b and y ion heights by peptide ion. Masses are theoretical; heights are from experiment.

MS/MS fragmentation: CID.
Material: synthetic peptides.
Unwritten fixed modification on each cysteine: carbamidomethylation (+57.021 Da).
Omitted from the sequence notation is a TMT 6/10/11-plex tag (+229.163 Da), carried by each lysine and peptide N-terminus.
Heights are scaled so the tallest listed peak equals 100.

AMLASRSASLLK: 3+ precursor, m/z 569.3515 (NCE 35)
301.207 22 b1
376.276 85 y1
430.255 70 b6++
432.248 22 b2
473.771 19 b7++
489.360 100 y2
502.327 7 y7++
509.289 15 b8++
545.332 41 b3
552.805 26 b9++
581.361 11 y9++
602.444 30 y3
609.347 22 b10++
616.369 41 b4
637.903 19 y10++
665.889 26 b11++
689.476 52 y4
703.401 63 b5
760.513 33 y5
847.545 41 y6
1330.771 4 b11

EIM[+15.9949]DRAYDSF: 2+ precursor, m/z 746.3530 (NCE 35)
620.297 100 b8++
663.813 10 b9++
734.359 10 b4
758.347 15 y6

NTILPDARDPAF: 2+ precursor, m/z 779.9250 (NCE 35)
334.176 2 y3
344.213 5 b1
445.261 6 b2
555.827 5 b8++
558.345 17 b3
605.304 1 y5
613.341 56 b9++
661.867 2 b10++
671.429 27 b4
676.341 100 y6
697.385 6 b11++
791.368 1 y7
883.509 85 b6
888.421 13 y8
954.546 2 b7
1001.505 7 y9
1114.589 3 y10
1215.637 3 y11
1225.674 2 b9

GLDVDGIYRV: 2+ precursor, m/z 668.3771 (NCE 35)
287.192 2 b1
400.276 3 b2
437.251 1 y3
515.303 52 b3
550.335 1 y4
607.356 100 y5
609.838 22 b9++
614.371 4 b4
722.383 6 y6
729.398 95 b5
786.419 6 b6
821.452 39 y7
899.504 14 b7
936.479 4 y8
1049.563 2 y9
1062.567 4 b8

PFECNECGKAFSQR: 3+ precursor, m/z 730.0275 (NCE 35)
327.223 3 b1
390.210 5 y3
474.291 8 b2
483.290 3 y6++
511.801 13 y7++
537.278 5 y4
591.816 51 y8++
603.334 29 b3
608.315 17 y5
656.337 12 y9++
713.359 14 y10++
763.365 9 b4
790.884 21 b9++
793.374 49 y11++
826.402 30 b10++
857.896 11 y12++
877.408 8 b5
899.936 46 b11++
931.430 17 y13++
943.453 20 b12++
1006.450 37 b6
1007.482 100 b13++
1022.594 5 y7
1166.481 3 b7
1182.625 3 y8
1223.502 3 b8
1425.711 1 y10

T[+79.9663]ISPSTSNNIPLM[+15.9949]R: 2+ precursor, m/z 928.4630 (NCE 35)
411.184 3 b1
524.268 1 b2
532.291 9 y4
611.300 3 b3
708.353 2 b4
873.461 2 y7
896.433 100 b6
960.493 2 y8
1148.573 1 y10
1211.551 1 b9
1245.626 14 y11
1324.635 9 b10
1332.658 7 y12
1445.742 5 y13

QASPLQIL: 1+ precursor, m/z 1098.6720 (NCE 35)
358.229 10 b1
429.266 12 b2
486.329 1 y4
516.298 40 b3
583.381 6 y5
613.351 1 b4
670.413 2 y6
726.435 22 b5
854.493 93 b6
967.577 100 b7

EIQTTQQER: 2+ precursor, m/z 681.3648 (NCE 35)
280.643 2 y4++
304.162 8 y2
331.167 45 y5++
359.213 100 b1
381.691 29 y6++
432.220 16 y3
472.297 57 b2
502.262 4 y8++
560.279 29 y4
600.355 65 b3
661.326 61 y5
701.403 51 b4
762.374 59 y6
802.451 73 b5
890.433 82 y7
930.509 67 b6
1003.517 94 y8
1058.568 51 b7
1187.611 69 b8

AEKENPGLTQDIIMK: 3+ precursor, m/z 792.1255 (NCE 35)
301.207 2 b1
376.276 19 y1
430.250 4 b2
458.779 12 b4++
507.316 36 y2
515.800 24 b5++
539.312 1 y7++
564.327 4 b6++
592.837 26 b7++
620.400 38 y3
649.379 38 b8++
672.892 8 y10++
699.903 21 b9++
729.913 8 y11++
733.484 33 y4
763.933 26 b10++
821.446 100 b11++
848.511 19 y5
877.988 58 b12++
916.550 6 b4
934.530 33 b13++
973.063 9 y13++
976.570 15 y6
1000.050 15 b14++
1030.593 22 b5
1037.585 3 y14++
1077.618 20 y7
1127.646 2 b6
1184.668 2 b7
1190.702 3 y8
1247.723 2 y9
1297.752 4 b8
1344.776 9 y10
1398.799 1 b9
1458.819 2 y11

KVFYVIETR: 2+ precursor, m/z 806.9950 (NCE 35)
276.167 50 y2
405.209 2 y3
498.818 19 b4++
518.293 6 y4
548.352 36 b5++
587.428 34 b1
604.894 27 b6++
617.362 6 y5
669.415 26 b7++
686.497 15 b2
719.939 17 b8++
780.425 20 y6
833.565 11 b3
927.493 15 y7
996.628 17 b4
1026.562 27 y8
1095.697 26 b5
1208.781 21 b6
1337.823 100 b7
1438.871 19 b8

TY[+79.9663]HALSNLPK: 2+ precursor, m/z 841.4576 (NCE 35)
331.218 3 b1
376.276 27 y1
473.328 100 y2
491.733 3 b6++
548.755 2 b7++
554.837 1 y8++
574.248 7 b2
586.413 15 y3
605.297 2 b8++
653.823 2 b9++
676.352 5 y9++
700.456 14 y4
711.306 9 b3
782.344 25 b4
787.488 36 y5
895.428 22 b5
900.572 14 y6
971.609 17 y7
982.460 4 b6
1096.503 19 b7
1108.668 10 y8
1209.587 63 b8
1306.639 10 b9
1351.697 2 y9

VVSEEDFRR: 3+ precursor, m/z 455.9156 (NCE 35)
175.119 10 y1
239.648 100 y3++
297.161 16 y4++
329.239 4 b1
361.683 38 y5++
426.204 1 y6++
428.307 7 b2
478.288 1 y3
515.339 6 b3
519.254 4 y8++
593.315 1 y4
596.314 15 b8++
644.382 19 b4
773.424 6 b5
888.451 30 b6

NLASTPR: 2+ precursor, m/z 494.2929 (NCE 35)
175.119 28 y1
230.629 39 y4++
272.172 28 y2
344.213 56 b1
373.219 11 y3
457.297 61 b2
460.251 22 y4
528.334 67 b3
531.289 44 y5
615.366 50 b4
644.373 50 y6
716.414 100 b5
813.467 17 b6

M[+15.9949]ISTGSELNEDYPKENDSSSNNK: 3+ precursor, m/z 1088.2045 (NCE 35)
839.444 30 y11++
865.458 43 y6
920.976 100 y12++
978.489 13 y13++
1020.522 4 b14++
1156.574 13 y16++
1199.578 22 b17++
1223.570 4 y9
1243.094 4 b18++
1264.611 4 y18++
1293.122 4 y19++
1343.646 4 y20++
1387.147 13 b21++
1422.662 35 b11
1443.704 13 y22++
1444.169 4 b22++
1585.725 4 b12
1677.881 4 y11